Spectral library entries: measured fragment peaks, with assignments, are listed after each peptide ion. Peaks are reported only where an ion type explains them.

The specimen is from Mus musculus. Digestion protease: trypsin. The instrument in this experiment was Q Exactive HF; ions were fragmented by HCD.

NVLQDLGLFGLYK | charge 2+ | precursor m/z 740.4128
120.081 231 immonium F
129.103 129 y1-H2O
130.086 46 y1-NH3
136.076 247 immonium Y
147.113 65 y1
186.124 999 a2
201.123 79 internal-DL-CO
214.119 441 b2
229.118 40 internal-DL
242.150 104 internal-LQ
244.093 49 internal-QD
310.176 146 y2
318.180 33 internal-GLF
327.203 139 b3
357.178 109 internal-LQD
423.259 35 y3
480.284 147 y4
627.351 140 y5
797.456 185 y7
910.537 98 y8
1025.568 126 y9
1153.622 55 y10
Probability: 99%

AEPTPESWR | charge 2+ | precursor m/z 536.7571
158.093 56 y1-NH3
159.091 51 immonium W
173.092 398 a2
175.119 181 y1
201.087 156 b2
337.667 456 y5^2+
388.192 68 y6^2+
448.229 185 y3
577.273 98 y4
674.324 999 y5
775.376 123 y6
872.427 485 y7
Probability: 99%

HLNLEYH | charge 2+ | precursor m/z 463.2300
136.076 186 immonium Y
138.066 60 y1-H2O
156.077 999 y1
223.155 622 a2
251.150 758 b2
301.129 135 y2-H2O
319.140 264 y2
341.218 37 internal-LNL
347.182 118 b3-H2O
357.177 75 internal-NLE
365.194 54 b3
430.174 37 y3-H2O
478.276 71 b4
561.269 133 y4
607.320 125 b5
788.393 50 y6
Probability: 98%

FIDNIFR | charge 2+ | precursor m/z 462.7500
120.081 999 immonium F
158.092 46 y1-NH3
175.119 230 y1
233.165 363 a2
261.159 48 b2
305.160 72 y2-NH3
322.188 69 y2
343.161 52 internal-IDN
435.270 27 y3
532.282 26 y4-NH3
549.315 209 y4
664.341 434 y5
777.424 77 y6
Probability: 99%